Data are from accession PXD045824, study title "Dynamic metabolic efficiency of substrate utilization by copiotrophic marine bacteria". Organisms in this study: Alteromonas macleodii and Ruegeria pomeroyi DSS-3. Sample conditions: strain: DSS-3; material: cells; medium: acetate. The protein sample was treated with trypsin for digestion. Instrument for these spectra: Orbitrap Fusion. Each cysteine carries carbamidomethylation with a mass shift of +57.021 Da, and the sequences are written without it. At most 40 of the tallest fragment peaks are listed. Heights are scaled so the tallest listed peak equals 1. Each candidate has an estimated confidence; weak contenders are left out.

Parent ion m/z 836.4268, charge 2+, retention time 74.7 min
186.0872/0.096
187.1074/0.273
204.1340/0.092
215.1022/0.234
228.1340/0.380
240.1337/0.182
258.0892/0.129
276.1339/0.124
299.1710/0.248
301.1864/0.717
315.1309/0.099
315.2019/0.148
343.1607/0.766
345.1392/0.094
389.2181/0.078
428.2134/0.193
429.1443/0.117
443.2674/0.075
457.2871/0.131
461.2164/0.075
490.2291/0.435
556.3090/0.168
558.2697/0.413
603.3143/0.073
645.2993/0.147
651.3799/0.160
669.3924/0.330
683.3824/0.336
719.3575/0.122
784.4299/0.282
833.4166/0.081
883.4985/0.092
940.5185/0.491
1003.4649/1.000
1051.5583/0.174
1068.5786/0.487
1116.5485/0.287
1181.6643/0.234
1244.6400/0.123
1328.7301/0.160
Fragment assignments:
1003.4649 y9+
301.1864 y3+
558.2697 y5+
228.1340 b2+
669.3924 b6+
1116.5485 y10+
187.1074 y2-NH3+
299.1710 b3+
428.2134 b4+
556.3090 b5+
651.3799 b6-H2O+
645.2993 y6+
258.0892 internal-PC
1244.6400 y11+
315.1309 internal-NAE
186.0872 internal-NA
204.1340 y2+
461.2164 y4+
Peptide call: INAEKLPNFSPCPGK (prob. 0.99)
Molecular formula: C74H118N20O22S
Matched intensity: 50%
Bonds covered: 10 of 14
Protein: Biotin carboxylase (accC, Q5LUP3)
Species: Ruegeria pomeroyi
Probably mixed in: DVQFIQGVTPEGRPK (2+, m/z 835.95): b2+ 215.1022, b3+ 343.1607, y4+ 457.2871, b4+ 490.2291, b5+ 603.3143, y6+ 683.3824, y7+ 784.4299, y8+ 883.4985, y9+ 940.5185, y10+ 1068.5786, y11+ 1181.6643, y12+ 1328.7301